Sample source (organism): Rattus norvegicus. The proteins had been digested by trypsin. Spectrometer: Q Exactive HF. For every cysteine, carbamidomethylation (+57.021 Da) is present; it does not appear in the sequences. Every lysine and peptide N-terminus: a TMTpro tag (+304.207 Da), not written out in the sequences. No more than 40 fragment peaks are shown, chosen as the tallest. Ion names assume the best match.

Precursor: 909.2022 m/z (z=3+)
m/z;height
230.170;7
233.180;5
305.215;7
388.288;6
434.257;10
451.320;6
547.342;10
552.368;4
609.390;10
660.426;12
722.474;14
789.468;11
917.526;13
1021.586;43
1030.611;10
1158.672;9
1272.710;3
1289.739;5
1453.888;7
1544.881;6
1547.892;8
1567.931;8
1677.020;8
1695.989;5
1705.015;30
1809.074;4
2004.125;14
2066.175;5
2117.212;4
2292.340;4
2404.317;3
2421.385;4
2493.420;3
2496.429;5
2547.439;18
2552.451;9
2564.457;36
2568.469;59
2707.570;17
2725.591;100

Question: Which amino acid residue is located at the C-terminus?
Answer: Lysine (K).

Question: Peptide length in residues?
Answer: Peptide length = 16 residues.

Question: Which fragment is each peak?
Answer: 451.320 [y1 +K] | 552.368 [y2 +T] | 609.390 [y3 +G] | 722.474 [y4 +L] | 1021.586 [y7 +PSD] | 1453.888 [y8 +K] | 1567.931 [y9 +N] | 1695.989 [y10 +Q] | 1809.074 [y11 +L] | 2066.175 [y13 +EQ] | 2292.340 [y15 +LI] | 434.257 [b1 +E] | 547.342 [b2 +L] | 660.426 [b3 +I] | 789.468 [b4 +E] | 917.526 [b5 +Q] | 1030.611 [b6 +L] | 1158.672 [b7 +Q] | 1272.710 [b8 +N] | 1705.015 [b9 +K] | 2004.125 [b12 +PSD] | 2117.212 [b13 +L] | 1677.020 [a9] | 2725.591 [precursor] | 305.215 [intact tag]

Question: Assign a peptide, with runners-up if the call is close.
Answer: ELIEQLQNKPSDLGTK [high, 99%]

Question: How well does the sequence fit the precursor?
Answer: The computed m/z is 909.2021; the error is therefore +0.2 ppm.